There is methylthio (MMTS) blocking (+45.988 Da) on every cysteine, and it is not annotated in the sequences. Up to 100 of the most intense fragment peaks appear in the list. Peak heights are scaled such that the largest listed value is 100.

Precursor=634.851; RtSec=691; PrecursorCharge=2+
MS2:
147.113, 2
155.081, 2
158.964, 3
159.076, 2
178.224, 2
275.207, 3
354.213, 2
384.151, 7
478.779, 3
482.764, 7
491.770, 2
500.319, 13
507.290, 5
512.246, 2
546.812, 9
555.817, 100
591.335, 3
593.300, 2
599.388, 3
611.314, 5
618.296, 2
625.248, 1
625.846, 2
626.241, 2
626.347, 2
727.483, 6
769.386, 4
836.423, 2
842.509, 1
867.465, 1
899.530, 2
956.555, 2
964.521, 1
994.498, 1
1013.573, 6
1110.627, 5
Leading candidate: SAPGGGN[+0.9840]KVPQKK, 99%
Mods: deamidation on N7
Molecular formula: C54H93N17O18
Share of listed intensity explained: 82%
Cleavages seen: 11 of 12
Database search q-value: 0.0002
Protein: Nucleophosmin (Npm1, Q61937)
Position in protein: 143-155
Protein's organism: Mus musculus
Neutral mass: 1267.687 Da
Order not shown by the fragments: P10-Q11
Ions assigned:
ion	m/z
y1	147.113
internal PG	155.081
b2	159.076
y2	275.207
internal PQK	354.213
internal PGGGN[+0.9840]	384.151
y9^2+	478.779
y4	500.319
y10^2+	507.290
internal PGGGN[+0.9840]K	512.246
y11^2+	555.817
y12^2+	591.335
y5	599.388
prec-18^2+	625.846
prec-18^2+ 13C	626.347
y6	727.483
b9	769.386
y7	842.509
y8	899.530
y9	956.555
b11	994.498
y10	1013.573
y11	1110.627

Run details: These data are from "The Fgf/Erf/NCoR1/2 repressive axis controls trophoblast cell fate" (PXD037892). The sample comes from Mus musculus. Experimental condition: strain: TSGFP trophoblast stem cell line; material: trophoblast stem cells; genotype: Tbl1x-3xFlag overexpression; treatment: PD0325901; dose: 3 µM; extract: anti-FLAG co-immunoprecipitation of nuclear extract, on-bead digest; method: Orbitrap Fusion Lumos. Proteolysis was carried out with trypsin. MS2 fragmentation method: HCD.